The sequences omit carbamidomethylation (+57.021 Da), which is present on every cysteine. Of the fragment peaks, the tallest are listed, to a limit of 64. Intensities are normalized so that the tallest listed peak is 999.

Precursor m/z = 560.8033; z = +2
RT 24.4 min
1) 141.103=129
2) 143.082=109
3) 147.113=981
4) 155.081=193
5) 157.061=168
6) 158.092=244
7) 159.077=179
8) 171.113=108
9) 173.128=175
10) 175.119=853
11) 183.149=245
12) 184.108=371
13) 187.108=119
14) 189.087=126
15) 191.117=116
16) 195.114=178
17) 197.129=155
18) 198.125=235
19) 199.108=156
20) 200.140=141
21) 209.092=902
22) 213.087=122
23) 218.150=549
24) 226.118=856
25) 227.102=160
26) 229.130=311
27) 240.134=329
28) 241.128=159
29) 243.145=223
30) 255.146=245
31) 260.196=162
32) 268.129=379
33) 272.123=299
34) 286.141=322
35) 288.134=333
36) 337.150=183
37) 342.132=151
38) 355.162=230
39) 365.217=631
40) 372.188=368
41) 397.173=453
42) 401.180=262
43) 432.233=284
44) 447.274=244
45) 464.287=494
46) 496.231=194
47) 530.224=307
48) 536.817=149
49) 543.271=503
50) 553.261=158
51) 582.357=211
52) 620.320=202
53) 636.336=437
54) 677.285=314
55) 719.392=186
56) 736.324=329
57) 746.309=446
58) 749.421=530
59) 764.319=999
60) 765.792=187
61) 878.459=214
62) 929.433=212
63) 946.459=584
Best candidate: NKEIGDVFAK
Chance of being right: 99%
Other possibilities: none close
Modified residues: none
Cleavages seen: 7 of 9
From protein: 6-phosphogluconate dehydrogenase, decarboxylating (MMYC01_202866, A0A175W9A6)
Location: 241-250
Species: Madurella mycetomatis
Neutral mass: 1119.592 Da
Residues whose order the peaks leave open: N1-K2, G5-D6
Labelled peaks: 147.113 y1+ | 218.150 y2+ | 365.217 y3+ | 464.287 y4+ | 636.336 y6+ | 749.421 y7+ | 878.459 y8+ | 243.145 b2+ | 372.188 b3+ | 200.140 y2-H2O+ | 226.118 b2-NH3+ | 355.162 b3-NH3+ | 272.123 internal GDV | 286.141 internal IGD

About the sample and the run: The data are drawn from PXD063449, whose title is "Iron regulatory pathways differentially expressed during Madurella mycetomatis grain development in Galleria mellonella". Origin (species): Madurella mycetomatis. The enzyme used for digestion was trypsin. Instrument used: Q Exactive. Fragmentation used: HCD.